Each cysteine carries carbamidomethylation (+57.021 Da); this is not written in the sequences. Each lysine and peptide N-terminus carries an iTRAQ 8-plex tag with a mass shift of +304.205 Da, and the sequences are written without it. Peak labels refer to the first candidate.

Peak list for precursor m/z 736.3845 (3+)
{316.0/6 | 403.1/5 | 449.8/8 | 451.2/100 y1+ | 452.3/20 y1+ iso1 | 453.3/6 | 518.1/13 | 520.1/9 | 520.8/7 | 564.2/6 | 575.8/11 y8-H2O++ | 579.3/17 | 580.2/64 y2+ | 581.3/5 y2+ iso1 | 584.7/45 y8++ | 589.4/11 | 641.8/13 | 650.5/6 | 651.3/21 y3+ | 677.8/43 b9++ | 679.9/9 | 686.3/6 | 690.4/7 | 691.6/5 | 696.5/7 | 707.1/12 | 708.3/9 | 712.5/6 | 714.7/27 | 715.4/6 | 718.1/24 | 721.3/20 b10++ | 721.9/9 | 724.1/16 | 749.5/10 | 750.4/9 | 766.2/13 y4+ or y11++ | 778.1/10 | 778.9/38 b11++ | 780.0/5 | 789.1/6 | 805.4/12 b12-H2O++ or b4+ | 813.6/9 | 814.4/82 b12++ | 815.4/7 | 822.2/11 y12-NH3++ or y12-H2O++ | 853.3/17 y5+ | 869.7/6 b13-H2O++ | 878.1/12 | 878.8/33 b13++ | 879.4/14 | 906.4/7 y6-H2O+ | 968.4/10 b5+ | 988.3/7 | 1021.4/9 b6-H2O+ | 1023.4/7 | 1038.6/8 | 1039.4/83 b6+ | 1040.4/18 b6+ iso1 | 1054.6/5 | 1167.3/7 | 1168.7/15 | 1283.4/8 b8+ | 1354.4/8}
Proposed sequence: LEEEYAPFASDAEK (very high, 99%)
Modifications: only the fixed ones
Calculated mass: 2206.1255 Da
Intensity explained: 63%
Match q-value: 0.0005
Species: Saccharomyces cerevisiae
Precursor neutral mass: 2206.132 Da
Residues whose order the peaks leave open: L1-Y5, P7-F8

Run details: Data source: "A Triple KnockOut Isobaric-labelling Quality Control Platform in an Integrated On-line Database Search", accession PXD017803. The sample under study is from Saccharomyces cerevisiae. Enzymatic digestion was performed using trypsin. The technique used to fragment the peptides was CID. The fragment scans are low resolution (about ±0.5 m/z).